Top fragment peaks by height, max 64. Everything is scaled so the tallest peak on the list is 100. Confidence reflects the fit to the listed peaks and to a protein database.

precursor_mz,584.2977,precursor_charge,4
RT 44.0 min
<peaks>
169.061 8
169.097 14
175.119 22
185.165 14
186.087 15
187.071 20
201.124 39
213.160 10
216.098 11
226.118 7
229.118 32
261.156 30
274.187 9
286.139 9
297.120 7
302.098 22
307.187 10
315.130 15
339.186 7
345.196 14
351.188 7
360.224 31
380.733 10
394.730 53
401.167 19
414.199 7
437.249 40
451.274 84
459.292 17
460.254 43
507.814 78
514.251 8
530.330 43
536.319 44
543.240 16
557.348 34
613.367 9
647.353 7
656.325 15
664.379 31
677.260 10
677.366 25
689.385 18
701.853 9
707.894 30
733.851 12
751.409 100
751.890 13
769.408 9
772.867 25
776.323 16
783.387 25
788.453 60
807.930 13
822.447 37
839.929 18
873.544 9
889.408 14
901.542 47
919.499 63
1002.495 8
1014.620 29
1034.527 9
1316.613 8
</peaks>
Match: VEGQELLVM(ox)REEDIM(ox)AVVNK
Match confidence: 0.99
Modified residues: oxidation on M9 and oxidation on M15 | Molecular formula: C98H168N26O35S2 | Precursor error: +0.4 ppm | Bond coverage: 14 of 19 | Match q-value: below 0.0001 | Source protein: Co-chaperonin GroES (groES, Q0KDR8) | Location: 77-96 | Organism: Cupriavidus necator
Fragment assignments:
ion	m/z
a2	201.124
b2	229.118
y2	261.156
b3	286.139
int EGQ-H2O	297.120
y6-CH4SO++	307.187
int EGQ	315.130
y6++	339.186
y3	360.224
b4	414.199
y4	459.292
y5	530.330
b5	543.240
y6-CH4SO	613.367
b6	656.325
y6	677.366
y12-CH4SO++	701.853
y12++	733.851
b7	769.408
b13++	772.867
y13++	783.387
y14-CH4SO++	807.930
y14++	839.929
y9	1034.527
Probably mixed in: GHRPGLAVILVGEDPASQVYVR, 4+, precursor 584.07. Ions: y1 175.119, y2 274.187, b3 351.188, y3 437.249, y4 536.319, y5 664.379, b7 689.385, y6 751.409, b8 788.453, y7 822.447, b9 901.542, y8 919.499, b10 1014.620

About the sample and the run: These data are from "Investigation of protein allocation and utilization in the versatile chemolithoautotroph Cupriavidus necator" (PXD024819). Sampled organism(s): Cupriavidus necator H16. The protease used was trypsin. Acquired on Q Exactive HF with HCD.